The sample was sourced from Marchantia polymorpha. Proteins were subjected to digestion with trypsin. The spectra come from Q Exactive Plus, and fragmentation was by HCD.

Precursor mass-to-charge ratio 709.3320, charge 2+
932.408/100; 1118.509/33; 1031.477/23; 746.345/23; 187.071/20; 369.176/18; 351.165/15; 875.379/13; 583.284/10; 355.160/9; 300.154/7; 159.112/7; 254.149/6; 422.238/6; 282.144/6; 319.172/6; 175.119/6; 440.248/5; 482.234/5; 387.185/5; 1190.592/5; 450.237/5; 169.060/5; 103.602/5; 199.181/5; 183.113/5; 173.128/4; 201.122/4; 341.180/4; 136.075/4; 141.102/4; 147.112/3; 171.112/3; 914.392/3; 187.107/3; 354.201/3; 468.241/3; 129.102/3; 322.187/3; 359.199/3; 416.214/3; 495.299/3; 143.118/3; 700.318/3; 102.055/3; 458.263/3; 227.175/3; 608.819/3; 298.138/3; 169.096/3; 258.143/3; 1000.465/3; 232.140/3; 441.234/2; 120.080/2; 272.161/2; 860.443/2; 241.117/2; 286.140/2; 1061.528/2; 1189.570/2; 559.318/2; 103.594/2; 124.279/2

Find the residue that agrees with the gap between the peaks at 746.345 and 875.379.
The peaks are 129.034 apart, matching glutamate (E) with residue mass 129.043.

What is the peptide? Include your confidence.
EGLSVGEYTYSGR
ID confidence: 99%

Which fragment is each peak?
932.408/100 y8; 1118.509/33 y10; 1031.477/23 y9; 746.345/23 y6; 187.071/20 b2; 369.176/18 b4-H2O; 351.165/15 none; 875.379/13 y7; 583.284/10 y5; 355.160/9 none; 300.154/7 b3; 159.112/7 SV-CO internal; 254.149/6 none; 422.238/6 none; 282.144/6 b3-H2O; 319.172/6 y3; 175.119/6 y1; 440.248/5 none; 482.234/5 y4; 387.185/5 b4; 1190.592/5 none; 450.237/5 none; 169.060/5 b2-H2O; 103.602/5 none; 199.181/5 none; 183.113/5 LS-H2O internal; 173.128/4 LS-CO internal; 201.122/4 LS internal; 341.180/4 none; 136.075/4 imm. Y; 141.102/4 none; 147.112/3 none; 171.112/3 GL internal; 914.392/3 y8-H2O; 187.107/3 SV internal; 354.201/3 none; 468.241/3 b5-H2O; 129.102/3 none; 322.187/3 none; 359.199/3 none; 416.214/3 none; 495.299/3 none; 143.118/3 GL-CO internal; 700.318/3 none; 102.055/3 a1; 458.263/3 none; 227.175/3 none; 608.819/3 none; 298.138/3 none; 169.096/3 SV-H2O internal; 258.143/3 GLS internal; 1000.465/3 none; 232.140/3 y2; 441.234/2 none; 120.080/2 none; 272.161/2 a3; 860.443/2 none; 241.117/2 none; 286.140/2 VGE internal; 1061.528/2 none; 1189.570/2 none; 559.318/2 none; 103.594/2 none; 124.279/2 none

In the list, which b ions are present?
b2, b3 and b4.

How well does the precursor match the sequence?
The computed m/z is 709.3333; the error is therefore -1.9 ppm.

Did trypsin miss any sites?
Zero.

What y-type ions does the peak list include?
y1, y2, y3, y4, y5, y6, y7, y8, y9 and y10.